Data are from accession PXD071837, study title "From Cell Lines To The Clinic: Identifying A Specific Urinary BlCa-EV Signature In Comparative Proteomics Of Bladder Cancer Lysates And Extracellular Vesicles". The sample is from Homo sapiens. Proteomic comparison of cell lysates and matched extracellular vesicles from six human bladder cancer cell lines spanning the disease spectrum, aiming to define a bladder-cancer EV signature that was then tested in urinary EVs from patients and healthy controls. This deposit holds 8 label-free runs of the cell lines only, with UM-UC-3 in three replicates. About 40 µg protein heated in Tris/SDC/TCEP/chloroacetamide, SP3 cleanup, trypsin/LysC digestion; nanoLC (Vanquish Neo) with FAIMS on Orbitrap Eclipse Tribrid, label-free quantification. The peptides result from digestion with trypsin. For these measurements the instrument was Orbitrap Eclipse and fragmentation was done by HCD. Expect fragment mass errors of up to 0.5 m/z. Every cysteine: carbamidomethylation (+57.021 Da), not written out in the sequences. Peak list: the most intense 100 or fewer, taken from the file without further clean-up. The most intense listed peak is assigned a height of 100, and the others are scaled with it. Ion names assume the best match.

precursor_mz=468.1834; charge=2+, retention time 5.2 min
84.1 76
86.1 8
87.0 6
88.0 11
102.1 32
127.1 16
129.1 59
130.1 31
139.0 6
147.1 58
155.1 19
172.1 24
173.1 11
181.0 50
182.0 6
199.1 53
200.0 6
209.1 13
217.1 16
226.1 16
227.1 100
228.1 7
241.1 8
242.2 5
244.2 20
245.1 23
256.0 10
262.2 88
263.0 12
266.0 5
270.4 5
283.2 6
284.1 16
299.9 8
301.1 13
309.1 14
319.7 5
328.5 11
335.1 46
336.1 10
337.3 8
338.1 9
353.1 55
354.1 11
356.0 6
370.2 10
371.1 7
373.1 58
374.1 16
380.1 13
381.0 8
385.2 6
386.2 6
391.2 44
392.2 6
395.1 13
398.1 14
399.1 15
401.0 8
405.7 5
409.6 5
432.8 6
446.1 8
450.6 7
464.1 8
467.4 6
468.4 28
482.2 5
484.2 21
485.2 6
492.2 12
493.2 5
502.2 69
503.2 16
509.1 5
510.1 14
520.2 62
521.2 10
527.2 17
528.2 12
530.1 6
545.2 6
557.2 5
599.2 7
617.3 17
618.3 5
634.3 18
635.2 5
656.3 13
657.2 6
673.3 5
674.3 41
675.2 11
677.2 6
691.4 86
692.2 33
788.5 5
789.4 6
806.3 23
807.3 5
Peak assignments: a1 102.1, y1-H2O 129.1, y1 147.1, a2 217.1, b2-H2O 227.1, y2-H2O 244.2, b2 or y2-NH3 245.1, y2 262.2, b3-H2O 284.1, y3 391.2, y3 iso1 392.2, b4-H2O 398.1, b4-NH3 399.1, y4 520.2, y4 iso1 521.2, b5-H2O 527.2, b5 545.2, y5-NH3 617.3, y5-NH3 iso1 618.3, y5 634.3, y5 iso1 635.2, b6-H2O 656.3, y6-H2O 673.3, b6 674.3, b6 iso1 675.2, y6 691.4, y6 iso1 692.2, y7 806.3, y7 iso1 807.3
Proposed peptides:
  EDGNEEDK - 99%
Chemical formula: C35H54N10O20; Precursor error: +0.7 ppm; Bond coverage: 7 of 7; Source protein: Y-box-binding protein 1 (YBX1, P67809); Position in protein: 257-264; Protein's organism: Homo sapiens; Residues the ladder does not order: none